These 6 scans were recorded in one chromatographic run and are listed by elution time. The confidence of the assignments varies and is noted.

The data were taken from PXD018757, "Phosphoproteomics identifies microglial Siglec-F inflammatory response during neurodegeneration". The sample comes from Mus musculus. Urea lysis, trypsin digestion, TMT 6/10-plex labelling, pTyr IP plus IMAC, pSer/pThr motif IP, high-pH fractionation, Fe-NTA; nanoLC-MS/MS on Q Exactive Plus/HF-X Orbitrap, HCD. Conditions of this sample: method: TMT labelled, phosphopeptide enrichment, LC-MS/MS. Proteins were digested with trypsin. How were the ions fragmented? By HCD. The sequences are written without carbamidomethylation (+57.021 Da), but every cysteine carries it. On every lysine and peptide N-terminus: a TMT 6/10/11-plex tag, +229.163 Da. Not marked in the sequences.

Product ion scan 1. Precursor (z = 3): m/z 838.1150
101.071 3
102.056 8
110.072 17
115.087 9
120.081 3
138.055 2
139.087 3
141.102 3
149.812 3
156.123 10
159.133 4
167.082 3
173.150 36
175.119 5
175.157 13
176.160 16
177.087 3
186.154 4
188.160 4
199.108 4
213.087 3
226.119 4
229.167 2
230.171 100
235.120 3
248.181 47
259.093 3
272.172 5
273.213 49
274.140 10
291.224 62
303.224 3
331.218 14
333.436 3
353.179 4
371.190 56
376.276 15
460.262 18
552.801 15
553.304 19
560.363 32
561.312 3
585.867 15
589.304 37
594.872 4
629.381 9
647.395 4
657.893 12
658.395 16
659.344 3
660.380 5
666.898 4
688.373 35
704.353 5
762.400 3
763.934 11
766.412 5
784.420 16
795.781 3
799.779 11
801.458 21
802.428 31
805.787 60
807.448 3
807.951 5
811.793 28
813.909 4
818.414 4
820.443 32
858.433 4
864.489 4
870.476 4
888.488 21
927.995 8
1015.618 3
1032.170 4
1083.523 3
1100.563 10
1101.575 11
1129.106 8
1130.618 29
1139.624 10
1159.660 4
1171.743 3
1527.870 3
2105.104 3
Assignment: TEEVLSPDGS(ph)PSKSPSK
Estimated confidence: moderate
Alternative assignments: TEEVLSPDGSPS(ph)KSPSK, very weak
Protein's organism: Mus musculus
Ions assigned (top candidate):
376.276 y(1)
560.363 y(3)
647.395 y(4)
594.872 y(7)++
331.218 b(1)
460.262 b(2)
589.304 b(3)
688.373 b(4)
801.458 b(5)
888.488 b(6)
1100.563 b(8)
272.172 y(3)-NH3++
629.381 y(4)-H2O
585.867 y(7)-H2O++
657.893 y(9)-H3PO4++
763.934 y(11)-H3PO4++
807.448 y(12)-H3PO4++
870.476 b(6)-H2O
927.995 b(14)-H3PO4++
303.224 a(1)
561.312 a(3)
660.380 a(4)
102.056 E immonium
230.171 whole tag
658.395 y(9)-H3PO4++ iso1
807.951 y(12)-H3PO4++ iso1
1101.575 b(8) iso1

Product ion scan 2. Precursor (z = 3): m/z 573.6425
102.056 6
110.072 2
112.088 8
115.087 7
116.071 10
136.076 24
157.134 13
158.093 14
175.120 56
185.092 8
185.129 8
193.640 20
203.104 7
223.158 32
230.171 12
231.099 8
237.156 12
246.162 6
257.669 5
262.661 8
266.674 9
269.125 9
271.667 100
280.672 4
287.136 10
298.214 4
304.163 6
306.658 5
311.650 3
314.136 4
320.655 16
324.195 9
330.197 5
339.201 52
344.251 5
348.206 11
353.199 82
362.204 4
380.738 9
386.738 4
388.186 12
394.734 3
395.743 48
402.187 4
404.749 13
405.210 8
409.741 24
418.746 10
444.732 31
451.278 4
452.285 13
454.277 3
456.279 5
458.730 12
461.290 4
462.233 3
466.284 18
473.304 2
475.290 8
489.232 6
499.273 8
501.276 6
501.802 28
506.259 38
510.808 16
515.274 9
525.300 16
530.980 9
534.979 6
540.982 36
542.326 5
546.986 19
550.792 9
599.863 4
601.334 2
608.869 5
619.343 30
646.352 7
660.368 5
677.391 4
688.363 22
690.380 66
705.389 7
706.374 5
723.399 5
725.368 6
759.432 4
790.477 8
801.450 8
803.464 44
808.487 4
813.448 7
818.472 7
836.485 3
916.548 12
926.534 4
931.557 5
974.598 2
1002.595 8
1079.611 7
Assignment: RSS(ph)YLLAITTER
Estimated confidence: very strong
Precursor error: +5.2 ppm
Protein's organism: Mus musculus
Order not fixed by the main ion series: none
Ions assigned:
175.120 y(1)
304.163 y(2)
405.210 y(3)
506.259 y(4)
619.343 y(5)
690.380 y(6)
803.464 y(7)
916.548 y(8)
1079.611 y(9)
193.640 b(1)++
473.304 b(2)
237.156 b(2)++
320.655 b(3)++
402.187 b(4)++
458.730 b(5)++
515.274 b(6)++
550.792 b(7)++
158.093 y(1)-NH3
287.136 y(2)-NH3
388.186 y(3)-NH3
489.232 y(4)-NH3
601.334 y(5)-H2O
456.279 b(2)-NH3
542.326 b(3)-H3PO4
271.667 b(3)-H3PO4++
311.650 b(3)-H2O++
705.389 b(4)-H3PO4
353.199 b(4)-H3PO4++
818.472 b(5)-H3PO4
409.741 b(5)-H3PO4++
931.557 b(6)-H3PO4
466.284 b(6)-H3PO4++
1002.595 b(7)-H3PO4
501.802 b(7)-H3PO4++
608.869 b(9)-H3PO4++
540.982 precursor-H3PO4+++
157.134 internal-LA-CO
185.092 internal-TT-H2O
185.129 internal-LA
203.104 internal-TT
231.099 internal-TE
298.214 internal-LLA
102.056 E immonium
112.088 R-NH3 immonium
136.076 Y immonium
230.171 whole tag

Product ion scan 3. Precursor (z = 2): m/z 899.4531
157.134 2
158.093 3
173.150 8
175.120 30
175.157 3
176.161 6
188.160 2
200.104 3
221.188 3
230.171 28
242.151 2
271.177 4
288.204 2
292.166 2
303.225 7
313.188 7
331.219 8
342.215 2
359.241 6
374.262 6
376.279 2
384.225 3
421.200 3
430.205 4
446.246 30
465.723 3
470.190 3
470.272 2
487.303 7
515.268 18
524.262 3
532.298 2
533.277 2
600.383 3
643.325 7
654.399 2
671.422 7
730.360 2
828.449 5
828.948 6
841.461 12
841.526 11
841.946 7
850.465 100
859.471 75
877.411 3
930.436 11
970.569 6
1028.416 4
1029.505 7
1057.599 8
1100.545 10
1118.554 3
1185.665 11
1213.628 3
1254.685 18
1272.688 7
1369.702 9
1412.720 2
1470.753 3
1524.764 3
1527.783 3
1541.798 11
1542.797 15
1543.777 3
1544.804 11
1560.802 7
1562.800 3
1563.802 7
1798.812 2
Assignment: TDS(ph)QSEAVAIQAIR
Estimated confidence: very strong
Precursor error: +2.4 ppm
Protein's organism: Mus musculus
Order not fixed by the main ion series: none
Ions assigned:
175.120 y(1)
288.204 y(2)
359.241 y(3)
487.303 y(4)
600.383 y(5)
671.422 y(6)
841.526 y(8)
970.569 y(9)
1057.599 y(10)
1185.665 y(11)
331.219 b(1)
446.246 b(2)
1028.416 b(7)
158.093 y(1)-NH3
271.177 y(2)-NH3
342.215 y(3)-NH3
470.272 y(4)-NH3
654.399 y(6)-NH3
1254.685 y(12)-H3PO4
1369.702 y(13)-H3PO4
515.268 b(3)-H3PO4
643.325 b(4)-H3PO4
730.360 b(5)-H3PO4
930.436 b(7)-H3PO4
1029.505 b(8)-H3PO4
1100.545 b(9)-H3PO4
1213.628 b(10)-H3PO4
1412.720 b(12)-H3PO4
303.225 a(1)
850.465 precursor-H3PO4++
200.104 internal-QA
242.151 internal-IQ
313.188 internal-AIQ
384.225 internal-AIQA
230.171 whole tag

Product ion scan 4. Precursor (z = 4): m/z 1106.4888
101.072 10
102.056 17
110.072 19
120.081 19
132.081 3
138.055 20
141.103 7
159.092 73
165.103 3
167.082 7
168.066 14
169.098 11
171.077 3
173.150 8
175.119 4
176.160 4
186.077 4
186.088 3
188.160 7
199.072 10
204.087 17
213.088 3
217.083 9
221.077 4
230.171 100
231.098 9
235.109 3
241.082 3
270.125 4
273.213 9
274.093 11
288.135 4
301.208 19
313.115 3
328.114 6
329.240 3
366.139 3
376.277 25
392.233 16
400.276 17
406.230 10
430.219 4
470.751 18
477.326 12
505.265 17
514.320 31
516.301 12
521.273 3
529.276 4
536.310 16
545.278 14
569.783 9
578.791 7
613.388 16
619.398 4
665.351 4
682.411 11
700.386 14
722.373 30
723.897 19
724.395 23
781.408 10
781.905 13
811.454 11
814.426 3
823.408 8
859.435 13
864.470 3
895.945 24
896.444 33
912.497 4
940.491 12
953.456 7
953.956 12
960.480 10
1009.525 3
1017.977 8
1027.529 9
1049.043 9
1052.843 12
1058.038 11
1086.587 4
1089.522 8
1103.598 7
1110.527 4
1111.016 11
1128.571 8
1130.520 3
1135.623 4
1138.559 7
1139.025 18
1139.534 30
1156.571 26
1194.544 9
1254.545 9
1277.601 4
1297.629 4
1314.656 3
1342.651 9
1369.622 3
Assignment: AVNVS(ph)EESEWTENSFQGGQEDGGDDKETHGECK
Estimated confidence: strong
Precursor error: -4.9 ppm
Protein's organism: Mus musculus
Order not fixed by the main ion series: S5-E9, W10-Q16, G18-Q19, G22-D24
Ions assigned:
376.277 y(1)
536.310 y(2)
665.351 y(3)
722.373 y(4)
859.435 y(5)
430.219 y(5)++
960.480 y(6)
1089.522 y(7)
723.897 y(8)++
781.408 y(9)++
521.273 y(9)+++
895.945 y(12)++
953.456 y(13)++
1017.977 y(14)++
1110.527 y(16)++
1139.025 y(17)++
301.208 b(1)
400.276 b(2)
514.320 b(3)
613.388 b(4)
1254.545 b(9)
1130.520 y(17)-NH3++
1194.544 y(18)-NH3++
682.411 b(5)-H3PO4
811.454 b(6)-H3PO4
940.491 b(7)-H3PO4
1027.529 b(8)-H3PO4
1156.571 b(9)-H3PO4
1342.651 b(10)-H3PO4
273.213 a(1)
186.088 internal-QG
199.072 internal-ES-H2O
213.088 internal-TE-H2O
217.083 internal-ES
231.098 internal-TE
235.109 internal-SF
270.125 internal-WT-H2O
288.135 internal-WT
101.072 Q immonium
102.056 E immonium
110.072 H immonium
120.081 F immonium
159.092 W immonium
230.171 whole tag
724.395 y(8)++ iso1
781.905 y(9)++ iso1
896.444 y(12)++ iso1
953.956 y(13)++ iso1
1139.534 y(17)++ iso1

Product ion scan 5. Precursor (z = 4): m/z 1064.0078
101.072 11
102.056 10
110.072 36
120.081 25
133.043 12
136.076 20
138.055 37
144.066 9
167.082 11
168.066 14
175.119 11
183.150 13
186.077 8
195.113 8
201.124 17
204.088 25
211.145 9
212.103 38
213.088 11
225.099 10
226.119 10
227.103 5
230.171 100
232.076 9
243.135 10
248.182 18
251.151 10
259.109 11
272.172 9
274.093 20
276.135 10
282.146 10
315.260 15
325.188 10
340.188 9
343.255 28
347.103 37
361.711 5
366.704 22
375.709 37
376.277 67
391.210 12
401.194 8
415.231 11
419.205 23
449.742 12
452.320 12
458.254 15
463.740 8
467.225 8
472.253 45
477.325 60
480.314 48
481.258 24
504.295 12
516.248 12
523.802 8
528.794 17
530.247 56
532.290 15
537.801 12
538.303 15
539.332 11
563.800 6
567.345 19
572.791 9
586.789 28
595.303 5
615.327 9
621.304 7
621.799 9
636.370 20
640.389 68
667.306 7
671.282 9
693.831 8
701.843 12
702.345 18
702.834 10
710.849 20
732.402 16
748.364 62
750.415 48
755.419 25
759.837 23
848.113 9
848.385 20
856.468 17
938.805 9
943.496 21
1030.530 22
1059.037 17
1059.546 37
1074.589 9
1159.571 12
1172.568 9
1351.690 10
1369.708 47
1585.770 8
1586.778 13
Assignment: LHSS(ph)NPNLCADIEFQTPPSHLTDPLESSTDYTK
Estimated confidence: strong
Alternative assignments: LHS(ph)SNPNLCADIEFQTPPSHLTDPLESSTDYTK, very weak
Precursor error: -1.3 ppm
Protein's organism: Mus musculus
Order not fixed by the main ion series: S4-N5, P6-N7, C9-D11, I12-T16, P17-L21, T22-D23, P24-L25
Ions assigned (top candidate):
376.277 y(1)
477.325 y(2)
640.389 y(3)
755.419 y(4)
856.468 y(5)
943.496 y(6)
472.253 y(6)++
1030.530 y(7)
1159.571 y(8)
1369.708 y(10)
1585.770 y(12)
1059.037 y(17)++
343.255 b(1)
480.314 b(2)
567.345 b(3)
848.385 b(5)
530.247 b(7)++
1172.568 b(8)
586.789 b(8)++
759.837 b(11)++
463.740 y(6)-NH3++
1351.690 y(10)-H2O
636.370 b(4)-H3PO4
750.415 b(5)-H3PO4
375.709 b(5)-H3PO4++
481.258 b(7)-H3PO4++
1074.589 b(8)-H3PO4
537.801 b(8)-H3PO4++
710.849 b(11)-H3PO4++
315.260 a(1)
452.320 a(2)
183.150 internal-PL-CO
195.113 internal-PP
211.145 internal-PL
212.103 internal-NP
213.088 internal-DP
225.099 internal-HS
232.076 internal-CA
243.135 internal-IE
251.151 internal-HL
276.135 internal-FQ
282.146 internal-PPS
325.188 internal-PNL
340.188 internal-PLE
347.103 internal-CAD
419.205 internal-PPSH
467.225 internal-HLTD
532.290 internal-PPSHL
671.282 internal-PNLCAD
101.072 Q immonium
102.056 E immonium
110.072 H immonium
120.081 F immonium
133.043 C(cam) immonium
136.076 Y immonium
230.171 whole tag
538.303 b(8)-H3PO4++ iso1
1059.546 y(17)++ iso1
1586.778 y(12) iso1

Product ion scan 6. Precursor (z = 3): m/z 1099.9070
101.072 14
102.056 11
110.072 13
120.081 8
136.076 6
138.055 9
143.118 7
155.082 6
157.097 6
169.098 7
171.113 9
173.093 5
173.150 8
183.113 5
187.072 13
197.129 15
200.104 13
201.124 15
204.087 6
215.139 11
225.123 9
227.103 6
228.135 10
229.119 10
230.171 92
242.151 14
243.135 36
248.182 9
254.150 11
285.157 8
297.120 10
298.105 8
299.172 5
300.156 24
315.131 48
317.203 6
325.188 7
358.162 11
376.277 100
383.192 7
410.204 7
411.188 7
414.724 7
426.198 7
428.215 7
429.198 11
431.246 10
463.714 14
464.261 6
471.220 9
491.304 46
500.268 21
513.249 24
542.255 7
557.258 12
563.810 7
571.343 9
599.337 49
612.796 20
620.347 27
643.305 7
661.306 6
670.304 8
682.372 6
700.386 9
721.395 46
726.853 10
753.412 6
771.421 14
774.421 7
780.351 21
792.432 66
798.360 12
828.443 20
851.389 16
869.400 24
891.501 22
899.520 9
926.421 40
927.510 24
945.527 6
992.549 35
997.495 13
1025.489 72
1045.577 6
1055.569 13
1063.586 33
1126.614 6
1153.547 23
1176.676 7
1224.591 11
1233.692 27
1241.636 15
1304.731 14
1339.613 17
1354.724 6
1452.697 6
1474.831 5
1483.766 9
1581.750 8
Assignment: SNS(ph)VTAGVQADLELEGLAGLATVATEDK
Estimated confidence: very strong
Precursor error: +6.0 ppm
Protein's organism: Mus musculus
Order not fixed by the main ion series: S3-T5, L14-E15, G16-L17
Ions assigned:
376.277 y(1)
491.304 y(2)
620.347 y(3)
721.395 y(4)
792.432 y(5)
891.501 y(6)
992.549 y(7)
1063.586 y(8)
1176.676 y(9)
1233.692 y(10)
1304.731 y(11)
1474.831 y(13)
317.203 b(1)
431.246 b(2)
798.360 b(5)
869.400 b(6)
926.421 b(7)
1025.489 b(8)
1153.547 b(9)
1224.591 b(10)
1339.613 b(11)
1452.697 b(12)
1581.750 b(13)
774.421 y(5)-H2O
1045.577 y(8)-H2O
500.268 b(3)-H3PO4
599.337 b(4)-H3PO4
700.386 b(5)-H3PO4
780.351 b(5)-H2O
771.421 b(6)-H3PO4
851.389 b(6)-H2O
828.443 b(7)-H3PO4
927.510 b(8)-H3PO4
1055.569 b(9)-H3PO4
1126.614 b(10)-H3PO4
1241.636 b(11)-H3PO4
1354.724 b(12)-H3PO4
1483.766 b(13)-H3PO4
997.495 a(8)
143.118 internal-GL-CO
155.082 internal-TA-H2O
157.097 internal-GV
171.113 internal-GL
173.093 internal-TA
183.113 internal-VT-H2O
187.072 internal-AD
200.104 internal-QA
201.124 internal-VT
215.139 internal-LE-CO
225.123 internal-LE-H2O
228.135 internal-VQ
229.119 internal-DL
242.151 internal-GLA
243.135 internal-LE
285.157 internal-GVQ
299.172 internal-VQA
300.156 internal-ADL
315.131 internal-QAD
358.162 internal-DLE
428.215 internal-QADL
429.198 internal-ADLE
101.072 Q immonium
102.056 E immonium
230.171 whole tag